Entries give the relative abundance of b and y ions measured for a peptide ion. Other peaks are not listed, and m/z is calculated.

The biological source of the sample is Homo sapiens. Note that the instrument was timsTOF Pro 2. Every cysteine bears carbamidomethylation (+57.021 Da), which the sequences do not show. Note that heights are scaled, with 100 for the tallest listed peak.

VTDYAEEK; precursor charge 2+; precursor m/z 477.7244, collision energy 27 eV
276.1554 18 y2
316.1503 4 b3
405.1980 9 y3
476.2351 16 y4
639.2985 45 y5
679.2933 4 b6
754.3254 75 y6
808.3359 10 b7
855.3730 100 y7

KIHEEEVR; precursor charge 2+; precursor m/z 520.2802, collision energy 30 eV
242.1863 3 b2
274.1874 21 y2
379.2452 12 b3
403.2299 8 y3
508.2878 5 b4
532.2725 26 y4
637.3304 3 b5
661.3151 85 y5
766.3730 12 b6
798.3741 100 y6
865.4414 4 b7
911.4581 45 y7

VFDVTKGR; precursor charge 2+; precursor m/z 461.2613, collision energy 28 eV
232.1404 13 y2
247.1441 7 b2
360.2354 28 y3
362.1711 36 b3
461.2395 8 b4
461.2831 58 y4
560.3515 44 y5
675.3784 100 y6
690.3821 5 b6
747.4036 14 b7
822.4468 49 y7